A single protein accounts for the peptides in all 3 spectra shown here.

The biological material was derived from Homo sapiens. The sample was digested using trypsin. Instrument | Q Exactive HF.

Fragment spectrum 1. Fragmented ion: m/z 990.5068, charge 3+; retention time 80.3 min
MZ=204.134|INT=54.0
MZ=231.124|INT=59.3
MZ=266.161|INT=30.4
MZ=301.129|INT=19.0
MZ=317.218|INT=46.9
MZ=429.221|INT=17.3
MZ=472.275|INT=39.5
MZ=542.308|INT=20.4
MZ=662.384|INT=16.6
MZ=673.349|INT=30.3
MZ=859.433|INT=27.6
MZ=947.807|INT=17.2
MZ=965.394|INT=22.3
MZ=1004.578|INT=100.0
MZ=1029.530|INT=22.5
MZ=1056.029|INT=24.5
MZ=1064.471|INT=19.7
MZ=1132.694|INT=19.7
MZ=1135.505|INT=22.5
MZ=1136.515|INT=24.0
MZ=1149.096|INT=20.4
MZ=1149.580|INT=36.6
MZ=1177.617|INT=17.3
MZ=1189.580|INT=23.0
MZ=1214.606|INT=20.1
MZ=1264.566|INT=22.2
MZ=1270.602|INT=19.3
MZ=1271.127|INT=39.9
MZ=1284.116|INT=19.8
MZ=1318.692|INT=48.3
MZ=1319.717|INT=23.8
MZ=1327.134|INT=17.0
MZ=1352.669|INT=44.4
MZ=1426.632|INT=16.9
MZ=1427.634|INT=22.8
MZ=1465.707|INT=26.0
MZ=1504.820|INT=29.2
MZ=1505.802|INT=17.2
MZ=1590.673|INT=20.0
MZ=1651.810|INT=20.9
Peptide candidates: {"KHYLMWGLSSDFWGEKPNLSYIIGK": "high, 99%"}
Peak labels:
204.134	y2
317.218	y3
1004.578	y9
1132.694	y10
1504.820	y13
1056.029	y19²⁺
1149.096	y20²⁺
1214.606	y21²⁺
1271.127	y22²⁺
1352.669	y23²⁺
947.807	y24³⁺
266.161	b2
429.221	b3
542.308	b4
673.349	b5
859.433	b6
1029.530	b8
1465.707	b12
1270.602	b21²⁺
1327.134	b22²⁺
662.384	y6-H2O
301.129	internal HY
Probable co-eluting peptide: GFLAYYQAVDLDEC(cam)ASR/2 at m/z 989.45, with y8 965.394, y9 1064.471, y10 1135.505, y12 1426.632

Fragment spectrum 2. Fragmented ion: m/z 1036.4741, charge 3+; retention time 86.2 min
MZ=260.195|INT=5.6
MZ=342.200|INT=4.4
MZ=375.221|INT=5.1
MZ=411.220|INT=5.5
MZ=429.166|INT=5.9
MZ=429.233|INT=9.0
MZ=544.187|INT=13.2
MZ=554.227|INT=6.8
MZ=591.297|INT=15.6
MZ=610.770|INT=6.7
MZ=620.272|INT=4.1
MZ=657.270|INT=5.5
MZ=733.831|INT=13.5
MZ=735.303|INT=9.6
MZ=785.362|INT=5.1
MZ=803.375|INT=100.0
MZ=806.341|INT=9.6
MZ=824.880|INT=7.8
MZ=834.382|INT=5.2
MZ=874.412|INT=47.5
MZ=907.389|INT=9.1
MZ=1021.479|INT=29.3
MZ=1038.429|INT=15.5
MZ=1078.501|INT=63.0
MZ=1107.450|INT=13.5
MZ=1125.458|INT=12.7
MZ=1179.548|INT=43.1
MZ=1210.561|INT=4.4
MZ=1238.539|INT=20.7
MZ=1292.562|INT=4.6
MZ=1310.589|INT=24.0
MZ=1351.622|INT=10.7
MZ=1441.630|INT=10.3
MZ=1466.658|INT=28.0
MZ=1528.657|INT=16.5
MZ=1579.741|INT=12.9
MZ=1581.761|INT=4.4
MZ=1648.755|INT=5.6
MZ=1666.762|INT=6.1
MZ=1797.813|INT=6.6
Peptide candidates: {"YRGDQDATMSILDISMMTGFAPDTDDLK": "high, 99%"}
Peak labels:
260.195	y2
375.221	y3
591.297	y5
803.375	y7
874.412	y8
1021.479	y9
1078.501	y10
1179.548	y11
1310.589	y12
1441.630	y13
1528.657	y14
620.272	b5
735.303	b6
806.341	b7
907.389	b8
1038.429	b9
1125.458	b10
1238.539	b11
1351.622	b12
1466.658	b13
733.831	b13²⁺
1579.741	b14
1666.762	b15
1797.813	b16
785.362	y7-H2O
1107.450	b10-H2O
554.227	b10-H2O²⁺
610.770	b11-H2O²⁺
1648.755	b15-H2O
824.880	b15-H2O²⁺
342.200	internal ILD
429.233	internal SILD
544.187	internal PDTDD
657.270	internal PDTDDL

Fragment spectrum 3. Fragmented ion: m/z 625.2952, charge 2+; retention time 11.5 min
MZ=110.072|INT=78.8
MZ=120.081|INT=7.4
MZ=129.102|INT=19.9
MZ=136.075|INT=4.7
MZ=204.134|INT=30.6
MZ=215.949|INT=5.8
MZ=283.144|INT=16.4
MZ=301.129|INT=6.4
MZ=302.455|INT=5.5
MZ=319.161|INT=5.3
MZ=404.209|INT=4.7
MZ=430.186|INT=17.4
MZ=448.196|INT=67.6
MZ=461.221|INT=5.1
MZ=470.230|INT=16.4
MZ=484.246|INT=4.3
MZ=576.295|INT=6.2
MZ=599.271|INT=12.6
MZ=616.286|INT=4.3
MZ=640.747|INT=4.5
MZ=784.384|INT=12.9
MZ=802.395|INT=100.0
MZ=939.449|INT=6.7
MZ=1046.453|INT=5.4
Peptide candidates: {"FYHPEKEDGK": "high, 99%"}
Peak labels:
204.134	y2
319.161	y3
576.295	y5
939.449	y8
470.230	y8²⁺
448.196	b3
802.395	b6
1046.453	b8
129.102	y1-H2O
461.221	y8-H2O²⁺
430.186	b3-H2O
784.384	b6-H2O
283.144	a2
616.286	precursor-H2O²⁺
301.129	internal YH
110.072	immonium H
120.081	immonium F
136.075	immonium Y

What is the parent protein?
Complement C3 (C3, P01024).